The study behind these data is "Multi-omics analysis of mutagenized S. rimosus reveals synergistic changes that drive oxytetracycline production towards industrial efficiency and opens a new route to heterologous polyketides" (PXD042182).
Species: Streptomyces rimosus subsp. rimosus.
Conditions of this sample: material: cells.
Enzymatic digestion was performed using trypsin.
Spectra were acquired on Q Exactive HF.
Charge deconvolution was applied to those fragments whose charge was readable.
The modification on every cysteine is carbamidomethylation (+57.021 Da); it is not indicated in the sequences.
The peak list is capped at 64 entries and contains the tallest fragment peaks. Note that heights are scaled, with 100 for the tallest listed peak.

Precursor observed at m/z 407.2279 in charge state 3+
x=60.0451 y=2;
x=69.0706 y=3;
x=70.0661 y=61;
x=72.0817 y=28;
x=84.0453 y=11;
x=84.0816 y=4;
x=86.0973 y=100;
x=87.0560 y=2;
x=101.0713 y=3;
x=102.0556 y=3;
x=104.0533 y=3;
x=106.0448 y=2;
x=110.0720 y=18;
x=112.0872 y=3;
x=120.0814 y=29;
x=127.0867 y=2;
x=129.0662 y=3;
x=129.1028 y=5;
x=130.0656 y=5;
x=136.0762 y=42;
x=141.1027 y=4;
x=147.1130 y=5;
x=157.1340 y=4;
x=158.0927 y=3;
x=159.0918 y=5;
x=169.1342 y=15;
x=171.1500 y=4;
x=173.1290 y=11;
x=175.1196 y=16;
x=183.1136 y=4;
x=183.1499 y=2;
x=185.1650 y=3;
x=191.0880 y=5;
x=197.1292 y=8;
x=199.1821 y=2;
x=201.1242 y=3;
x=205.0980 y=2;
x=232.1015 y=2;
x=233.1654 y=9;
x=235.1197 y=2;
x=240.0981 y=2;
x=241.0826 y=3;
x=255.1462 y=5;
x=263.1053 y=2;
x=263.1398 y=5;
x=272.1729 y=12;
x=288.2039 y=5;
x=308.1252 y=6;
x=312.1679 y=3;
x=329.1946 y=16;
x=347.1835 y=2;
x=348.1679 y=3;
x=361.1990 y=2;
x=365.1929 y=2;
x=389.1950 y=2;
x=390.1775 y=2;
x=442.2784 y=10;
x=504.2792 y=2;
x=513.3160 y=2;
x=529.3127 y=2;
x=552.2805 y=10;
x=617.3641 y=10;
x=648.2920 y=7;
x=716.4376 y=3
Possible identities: {"QVHWNIIGPR": 0.99}
Mods: none
Calculated mass: 1218.6622 Da
Bond coverage: 5 of 9
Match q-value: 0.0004
Protein match: DNA protection during starvation protein (dps, A0ABY3YXL0)
Position in protein: 36-45
Taxon: Streptomyces rimosus
Neutral mass: 1218.662 Da
Annotation:
x=60.0451 y=2 "unknown";
x=69.0706 y=3 "unknown";
x=70.0661 y=61 "immonium P";
x=72.0817 y=28 "immonium V";
x=84.0453 y=11 "immonium Q-NH3";
x=84.0816 y=4 "unknown";
x=86.0973 y=100 "immonium L/I";
x=87.0560 y=2 "immonium N";
x=101.0713 y=3 "a1";
x=102.0556 y=3 "unknown";
x=104.0533 y=3 "unknown";
x=106.0448 y=2 "unknown";
x=110.0720 y=18 "immonium H";
x=112.0872 y=3 "immonium R-NH3";
x=120.0814 y=29 "unknown";
x=127.0867 y=2 "unknown";
x=129.0662 y=3 "unknown";
x=129.1028 y=5 "unknown";
x=130.0656 y=5 "unknown";
x=136.0762 y=42 "unknown";
x=141.1027 y=4 "unknown";
x=147.1130 y=5 "unknown";
x=157.1340 y=4 "unknown";
x=158.0927 y=3 "y1-NH3";
x=159.0918 y=5 "immonium W";
x=169.1342 y=15 "unknown";
x=171.1500 y=4 "unknown";
x=173.1290 y=11 "unknown";
x=175.1196 y=16 "y1";
x=183.1136 y=4 "unknown";
x=183.1499 y=2 "unknown";
x=185.1650 y=3 "unknown";
x=191.0880 y=5 "unknown";
x=197.1292 y=8 "unknown";
x=199.1821 y=2 "unknown";
x=201.1242 y=3 "unknown";
x=205.0980 y=2 "unknown";
x=232.1015 y=2 "unknown";
x=233.1654 y=9 "unknown";
x=235.1197 y=2 "unknown";
x=240.0981 y=2 "unknown";
x=241.0826 y=3 "unknown";
x=255.1462 y=5 "y2-NH3";
x=263.1053 y=2 "unknown";
x=263.1398 y=5 "unknown";
x=272.1729 y=12 "y2";
x=288.2039 y=5 "unknown";
x=308.1252 y=6 "unknown";
x=312.1679 y=3 "y3-NH3";
x=329.1946 y=16 "y3";
x=347.1835 y=2 "b3-H2O";
x=348.1679 y=3 "b3-NH3";
x=361.1990 y=2 "unknown";
x=365.1929 y=2 "b3";
x=389.1950 y=2 "unknown";
x=390.1775 y=2 "unknown";
x=442.2784 y=10 "y4";
x=504.2792 y=2 "unknown";
x=513.3160 y=2 "unknown";
x=529.3127 y=2 "unknown";
x=552.2805 y=10 "unknown";
x=617.3641 y=10 "unknown";
x=648.2920 y=7 "b5-NH3";
x=716.4376 y=3 "unknown"